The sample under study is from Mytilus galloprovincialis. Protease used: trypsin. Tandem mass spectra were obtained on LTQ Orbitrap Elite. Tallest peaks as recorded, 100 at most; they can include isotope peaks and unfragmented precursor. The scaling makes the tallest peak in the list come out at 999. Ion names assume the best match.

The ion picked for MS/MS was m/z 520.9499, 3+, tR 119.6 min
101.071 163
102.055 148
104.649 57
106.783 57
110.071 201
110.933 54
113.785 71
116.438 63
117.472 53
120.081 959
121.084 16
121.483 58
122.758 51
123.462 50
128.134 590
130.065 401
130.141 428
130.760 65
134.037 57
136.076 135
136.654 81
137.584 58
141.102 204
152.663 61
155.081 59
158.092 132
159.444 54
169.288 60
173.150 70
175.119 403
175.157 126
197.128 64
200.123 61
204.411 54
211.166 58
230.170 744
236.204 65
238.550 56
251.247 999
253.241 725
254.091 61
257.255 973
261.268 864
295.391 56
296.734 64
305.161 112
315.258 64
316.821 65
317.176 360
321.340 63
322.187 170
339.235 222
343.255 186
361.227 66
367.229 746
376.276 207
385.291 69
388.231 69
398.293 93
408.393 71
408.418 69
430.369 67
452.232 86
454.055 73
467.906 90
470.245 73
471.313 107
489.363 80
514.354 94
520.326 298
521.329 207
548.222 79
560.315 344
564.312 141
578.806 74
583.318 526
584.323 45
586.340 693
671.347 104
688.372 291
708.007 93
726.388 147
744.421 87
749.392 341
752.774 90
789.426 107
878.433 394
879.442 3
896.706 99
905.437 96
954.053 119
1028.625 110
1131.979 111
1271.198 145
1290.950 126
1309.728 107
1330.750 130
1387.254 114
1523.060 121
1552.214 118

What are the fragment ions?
{"230.17": "intact tag", "586.34": "b3", "128.13": "reporter ion", "130.14": "reporter ion", "175.12": "y1", "560.32": "y5", "688.37": "y6", "343.26": "b1", "101.07": "imm(Q)", "158.09": "y1-NH3", "471.31": "b2", "789.43": "y7", "671.35": "y6-NH3", "388.23": "y3", "315.26": "a1"}

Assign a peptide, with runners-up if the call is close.
(tmt)-LQDWTQATNVR, probability 99%

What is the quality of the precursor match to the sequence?
Expected m/z 520.9492; deviation +1.3 ppm.